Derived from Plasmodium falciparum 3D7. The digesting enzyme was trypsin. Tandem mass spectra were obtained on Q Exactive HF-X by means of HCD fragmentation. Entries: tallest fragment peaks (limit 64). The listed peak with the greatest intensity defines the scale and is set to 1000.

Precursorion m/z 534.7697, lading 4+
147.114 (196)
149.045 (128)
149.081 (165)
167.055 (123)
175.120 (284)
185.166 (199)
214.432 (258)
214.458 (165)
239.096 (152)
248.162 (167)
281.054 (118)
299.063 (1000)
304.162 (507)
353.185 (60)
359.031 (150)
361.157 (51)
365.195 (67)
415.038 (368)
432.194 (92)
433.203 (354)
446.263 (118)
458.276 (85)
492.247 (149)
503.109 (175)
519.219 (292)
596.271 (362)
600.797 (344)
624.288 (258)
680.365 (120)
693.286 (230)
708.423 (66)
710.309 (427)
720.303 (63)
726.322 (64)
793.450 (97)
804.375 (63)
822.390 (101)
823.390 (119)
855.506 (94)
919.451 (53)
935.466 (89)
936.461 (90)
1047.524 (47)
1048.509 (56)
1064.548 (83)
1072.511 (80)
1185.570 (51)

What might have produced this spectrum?
KFSEMNVVHQILNYEER
Probability: 99%

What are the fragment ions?
175.120 y(1); 304.162 y(2); 365.195 int(VHQ); 433.203 y(3); 492.247 b(4); 596.271 y(4); 600.797 b(10) 2+; 693.286 y(5)-NH3; 710.309 y(5); 720.303 b(6)-NH3; 823.390 y(6); 919.451 y(7)-NH3; 935.466 b(8); 936.461 y(7); 1047.524 y(8)-NH3; 1064.548 y(8); 1072.511 b(9)

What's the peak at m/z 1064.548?
The peak at m/z 1064.548 belongs to y(8), i.e. the last 8 residues (QILNYEER), charge 1+.